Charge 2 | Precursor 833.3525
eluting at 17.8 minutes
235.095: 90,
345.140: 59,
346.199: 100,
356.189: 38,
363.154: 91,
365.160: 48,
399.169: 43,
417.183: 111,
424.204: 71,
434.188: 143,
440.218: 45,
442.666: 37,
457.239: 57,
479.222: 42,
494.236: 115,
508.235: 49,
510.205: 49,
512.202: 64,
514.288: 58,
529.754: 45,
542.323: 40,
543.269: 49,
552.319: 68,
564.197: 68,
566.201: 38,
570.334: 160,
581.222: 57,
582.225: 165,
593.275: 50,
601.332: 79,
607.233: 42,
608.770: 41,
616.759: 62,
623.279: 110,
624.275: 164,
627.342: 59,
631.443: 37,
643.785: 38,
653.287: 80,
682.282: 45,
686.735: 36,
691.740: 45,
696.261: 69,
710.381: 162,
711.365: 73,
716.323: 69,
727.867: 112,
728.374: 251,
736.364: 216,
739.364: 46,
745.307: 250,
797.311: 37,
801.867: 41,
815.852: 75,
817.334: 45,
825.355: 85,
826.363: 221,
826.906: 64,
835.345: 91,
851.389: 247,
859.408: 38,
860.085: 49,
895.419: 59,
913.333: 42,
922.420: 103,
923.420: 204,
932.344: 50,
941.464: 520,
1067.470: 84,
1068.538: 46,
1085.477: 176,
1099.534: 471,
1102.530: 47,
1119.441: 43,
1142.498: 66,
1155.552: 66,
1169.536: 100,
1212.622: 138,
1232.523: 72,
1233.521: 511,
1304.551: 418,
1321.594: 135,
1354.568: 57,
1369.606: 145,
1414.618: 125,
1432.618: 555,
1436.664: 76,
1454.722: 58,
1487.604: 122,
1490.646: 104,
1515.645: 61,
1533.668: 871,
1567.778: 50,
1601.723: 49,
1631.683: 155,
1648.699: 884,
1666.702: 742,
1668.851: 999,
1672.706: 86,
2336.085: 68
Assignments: y2 at 235.095 | y3-H2O at 345.140 | y3 at 363.154 | y4 at 434.188 | b5 at 494.236 | y5-NH3 at 564.197 | y5 at 581.222 | b11 2+ at 616.759 | b6 at 623.279 | b13 2+ at 716.323 | b7 at 736.364 | y7-H2O at 797.311 | b8 at 851.389 | y8-NH3 at 913.333 | b9 at 922.420 | b10-H2O at 1067.470 | b10 at 1085.477 | b11 at 1232.523 | b14-NH3 at 1515.645
Proposed peptide: GHLDAELDAYM[Oxidation]AQTD
Confidence in the match: 0.90
Mods: oxidation on M11
Elemental formula: C69H104N18O28S
Precursor error: -5.0 ppm
From protein: Chromatin target of PRMT1 protein (CHTOP, Q9Y3Y2)
Organism: Homo sapiens
Measured neutral mass: 1664.690 Da
Termini: one end was not made by the enzyme

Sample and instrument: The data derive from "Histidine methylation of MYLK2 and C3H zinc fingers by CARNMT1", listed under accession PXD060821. The study covers Caenorhabditis elegans and Homo sapiens. The sample: strain: Flp-In T-REx 293 (HEK293-derived). The proteins underwent trypsin digestion. The experiment used timsTOF Pro as its mass spectrometer.